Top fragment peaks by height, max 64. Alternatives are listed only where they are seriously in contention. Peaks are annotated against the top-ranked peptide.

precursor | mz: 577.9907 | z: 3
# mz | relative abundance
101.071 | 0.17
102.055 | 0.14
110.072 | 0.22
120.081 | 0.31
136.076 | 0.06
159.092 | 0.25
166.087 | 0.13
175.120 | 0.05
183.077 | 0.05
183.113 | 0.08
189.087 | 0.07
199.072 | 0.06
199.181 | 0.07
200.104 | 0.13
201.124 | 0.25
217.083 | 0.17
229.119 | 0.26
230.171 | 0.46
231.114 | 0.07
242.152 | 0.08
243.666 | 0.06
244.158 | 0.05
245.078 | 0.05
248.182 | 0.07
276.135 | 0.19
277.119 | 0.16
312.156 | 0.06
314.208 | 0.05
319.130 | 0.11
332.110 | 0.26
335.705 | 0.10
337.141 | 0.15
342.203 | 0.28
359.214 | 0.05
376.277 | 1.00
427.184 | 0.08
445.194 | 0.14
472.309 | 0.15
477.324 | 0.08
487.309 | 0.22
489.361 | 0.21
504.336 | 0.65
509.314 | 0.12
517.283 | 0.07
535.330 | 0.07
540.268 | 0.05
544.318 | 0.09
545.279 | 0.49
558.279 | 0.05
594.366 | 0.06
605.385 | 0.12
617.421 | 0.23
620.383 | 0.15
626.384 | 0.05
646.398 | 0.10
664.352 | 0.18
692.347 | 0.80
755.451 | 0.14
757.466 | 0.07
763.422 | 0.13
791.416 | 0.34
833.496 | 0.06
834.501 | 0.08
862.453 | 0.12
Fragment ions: {"101.07": "imm(Q)", "102.06": "imm(E)", "201.12": "a2", "229.12": "b2", "230.17": "intact tag", "244.16": "y2-NH3++", "314.21": "a3", "332.11": "int. SED", "342.20": "b3", "376.28": "y1", "445.19": "int. ISED", "487.31": "y2-NH3", "504.34": "y2", "617.42": "y3", "833.50": "y5"}
Sequences that fit:
1) LDIISEDISELQK[TMT6plex] 99%
Modifications: a TMT 6/10/11-plex tag on K13
Chemical formula: C73[13C]4H131N16[15N]O27
Precursor error: -0.1 ppm
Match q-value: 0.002
Species: Homo sapiens
Stretches of unproven order: L1-D2, I4-I8, S9-E10

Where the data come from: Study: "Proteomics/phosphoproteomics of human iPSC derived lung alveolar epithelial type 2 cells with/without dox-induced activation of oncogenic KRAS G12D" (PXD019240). Source species: Homo sapiens. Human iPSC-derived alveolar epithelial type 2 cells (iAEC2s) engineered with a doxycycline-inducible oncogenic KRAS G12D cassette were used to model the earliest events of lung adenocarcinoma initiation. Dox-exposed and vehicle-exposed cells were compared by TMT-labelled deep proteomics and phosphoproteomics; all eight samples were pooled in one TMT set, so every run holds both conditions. Digest: trypsin. Acquisition was done on Q Exactive HF-X. Fragment m/z values are singly charged equivalents where a charge could be assigned, and as recorded otherwise.